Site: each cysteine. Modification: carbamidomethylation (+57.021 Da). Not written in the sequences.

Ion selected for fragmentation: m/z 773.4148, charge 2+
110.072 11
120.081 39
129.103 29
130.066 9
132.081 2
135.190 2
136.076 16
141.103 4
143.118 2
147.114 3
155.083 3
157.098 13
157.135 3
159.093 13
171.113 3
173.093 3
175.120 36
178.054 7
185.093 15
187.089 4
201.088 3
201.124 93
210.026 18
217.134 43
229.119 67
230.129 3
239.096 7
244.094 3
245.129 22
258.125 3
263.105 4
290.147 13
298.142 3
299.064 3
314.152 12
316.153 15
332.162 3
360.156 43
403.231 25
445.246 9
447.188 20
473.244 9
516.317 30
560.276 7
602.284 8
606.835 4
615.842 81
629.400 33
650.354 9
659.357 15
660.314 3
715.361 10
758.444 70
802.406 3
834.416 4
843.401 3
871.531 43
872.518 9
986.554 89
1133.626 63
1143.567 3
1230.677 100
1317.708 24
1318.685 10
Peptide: DLSPFDIELLLDR
Conf.: tentative
Alternatives: DLSPFDIEILLDR - tentative
The sequence fits with Ile and with Leu.
Measured neutral mass: 1544.815 Da
Fragment annotation, assuming the first:
175.120 y1
290.147 y2
403.231 y3
516.317 y4
629.400 y5
758.444 y6
871.531 y7
986.554 y8
1133.626 y9
1230.677 y10
615.842 y10²⁺
1317.708 y11
659.357 y11²⁺
229.119 b2
316.153 b3
560.276 b5
606.835 y10-H2O²⁺
650.354 y11-H2O²⁺
298.142 b3-H2O
201.124 a2
157.098 internal-SP-CO
185.093 internal-SP
217.134 internal-PF-CO
245.129 internal-PF
263.105 internal-FD
314.152 internal-SPF-H2O
332.162 internal-SPF
360.156 internal-PFD
445.246 internal-LSPF
447.188 internal-SPFD
473.244 internal-PFDI
602.284 internal-PFDIE
120.081 F immonium

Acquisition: Digestion: trypsin. Mass spectrometer used: Q Exactive.